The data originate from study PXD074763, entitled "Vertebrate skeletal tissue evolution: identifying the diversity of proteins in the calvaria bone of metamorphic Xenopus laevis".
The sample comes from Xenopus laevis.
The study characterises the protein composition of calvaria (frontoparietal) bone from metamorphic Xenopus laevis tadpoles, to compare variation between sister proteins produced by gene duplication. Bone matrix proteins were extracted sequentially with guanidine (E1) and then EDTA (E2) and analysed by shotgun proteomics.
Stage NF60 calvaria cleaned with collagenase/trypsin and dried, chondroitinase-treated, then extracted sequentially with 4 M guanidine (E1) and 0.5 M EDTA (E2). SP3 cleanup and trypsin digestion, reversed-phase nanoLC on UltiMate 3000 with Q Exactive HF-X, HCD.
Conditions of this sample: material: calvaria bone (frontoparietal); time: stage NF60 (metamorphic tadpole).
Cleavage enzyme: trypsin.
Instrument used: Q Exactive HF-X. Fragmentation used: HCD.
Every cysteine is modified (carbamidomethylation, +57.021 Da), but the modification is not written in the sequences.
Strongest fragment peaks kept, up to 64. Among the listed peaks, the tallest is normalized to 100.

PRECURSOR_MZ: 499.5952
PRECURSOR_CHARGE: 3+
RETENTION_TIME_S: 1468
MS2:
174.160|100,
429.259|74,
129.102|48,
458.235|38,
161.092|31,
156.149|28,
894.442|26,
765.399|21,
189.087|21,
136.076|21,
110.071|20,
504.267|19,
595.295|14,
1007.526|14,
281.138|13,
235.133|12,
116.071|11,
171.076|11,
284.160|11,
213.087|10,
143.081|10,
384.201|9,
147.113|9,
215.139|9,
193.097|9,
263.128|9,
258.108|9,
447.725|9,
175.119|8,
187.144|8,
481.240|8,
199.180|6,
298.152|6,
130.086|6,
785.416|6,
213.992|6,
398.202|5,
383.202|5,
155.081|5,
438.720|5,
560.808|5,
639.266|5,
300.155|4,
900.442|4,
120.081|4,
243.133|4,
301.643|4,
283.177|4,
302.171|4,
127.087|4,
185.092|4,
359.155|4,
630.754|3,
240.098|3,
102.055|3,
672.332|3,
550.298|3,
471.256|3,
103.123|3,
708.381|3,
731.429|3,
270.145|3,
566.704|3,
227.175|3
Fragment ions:
ion	m/z
y1	175.12
y4	458.24
y5	595.30
y5++	298.15
y6	708.38
y7	765.40
y7++	383.20
y8	894.44
y8++	447.73
y9	1007.53
y9++	504.27
y10++	560.81
b2	189.09
y8-H2O++	438.72
b2-H2O	171.08
b3-H2O	258.11
b4-H2O	359.16
a2	161.09
int. STI-H2O	284.16
int. IEG	300.16
int. STI	302.17
Imm-E	102.06
Imm-H	110.07
Candidate peptides:
- TSSTIIEGLHPGER (prob. 99%)
Theoretical neutral mass: 1495.7631 Da
Taxon: Xenopus laevis
Precursor neutral mass: 1495.764 Da
Order taken from the database: T1-S2, S3-T4, P11-E13